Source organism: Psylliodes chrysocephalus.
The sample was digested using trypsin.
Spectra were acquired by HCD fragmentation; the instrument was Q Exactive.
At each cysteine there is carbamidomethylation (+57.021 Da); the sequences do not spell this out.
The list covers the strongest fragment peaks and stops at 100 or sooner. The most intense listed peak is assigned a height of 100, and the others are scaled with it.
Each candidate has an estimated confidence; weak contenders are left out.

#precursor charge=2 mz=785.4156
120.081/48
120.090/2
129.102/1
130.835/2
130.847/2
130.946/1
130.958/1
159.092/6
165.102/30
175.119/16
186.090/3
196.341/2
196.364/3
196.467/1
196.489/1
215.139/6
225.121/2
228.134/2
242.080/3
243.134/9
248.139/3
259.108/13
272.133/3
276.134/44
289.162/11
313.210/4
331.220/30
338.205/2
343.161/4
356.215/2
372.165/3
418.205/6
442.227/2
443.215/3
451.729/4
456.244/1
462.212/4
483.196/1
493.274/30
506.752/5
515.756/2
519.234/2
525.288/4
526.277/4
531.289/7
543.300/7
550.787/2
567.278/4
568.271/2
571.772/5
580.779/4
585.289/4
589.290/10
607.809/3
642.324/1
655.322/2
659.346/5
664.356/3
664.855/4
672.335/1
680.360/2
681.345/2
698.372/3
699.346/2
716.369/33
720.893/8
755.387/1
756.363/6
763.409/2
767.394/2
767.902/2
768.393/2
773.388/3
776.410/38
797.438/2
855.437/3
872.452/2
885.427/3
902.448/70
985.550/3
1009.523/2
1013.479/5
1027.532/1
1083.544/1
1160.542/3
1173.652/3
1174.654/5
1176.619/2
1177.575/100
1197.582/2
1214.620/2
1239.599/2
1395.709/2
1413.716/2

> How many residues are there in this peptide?
Its length is 13 residues.

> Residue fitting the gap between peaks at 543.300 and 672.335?
Here the gap is 129.035, a match for glutamate (E) with its residue mass of 129.043.

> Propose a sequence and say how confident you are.
ELINDLVTEPDRR
Estimated probability: 0.99

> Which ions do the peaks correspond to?
175.119 → y1
215.139 → a2
225.121 → b2-H2O
243.134 → b2
313.210 → y2-H2O
331.220 → y2
338.205 → b3-H2O
343.161 → IND internal
356.215 → b3
442.227 → NDLV internal
456.244 → LIND internal
493.274 → y8++
525.288 → y4-H2O
526.277 → y4-NH3
543.300 → y4
550.787 → y9++
567.278 → b5-H2O
585.289 → b5
607.809 → y10++
655.322 → y5-NH3
664.356 → y11++
664.855 → y11++ M+1
672.335 → y5
680.360 → b6-H2O
681.345 → b6-NH3
698.372 → b6
720.893 → y12++
755.387 → y6-H2O
756.363 → y6-NH3
773.388 → y6
776.410 → prec-H2O++
797.438 → b7
855.437 → y7-NH3
872.452 → y7
985.550 → y8
1009.523 → b9-H2O
1027.532 → b9
1083.544 → y9-NH3
1197.582 → y10-NH3
1214.620 → y10
1239.599 → b11
1395.709 → b12

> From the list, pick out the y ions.
y1, y2, y4, y5, y6, y7, y8, y9, y10, y11 and y12.

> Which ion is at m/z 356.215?
What appears at m/z 356.215 is b3, namely the first 3 residues (ELI), charge 1+.

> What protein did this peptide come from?
K Homology domain-containing protein (PSYICH_LOCUS2479, A0A9P0G957), residues 124 to 136.

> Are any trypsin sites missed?
Yes, 1; the enzyme did not cut after R12.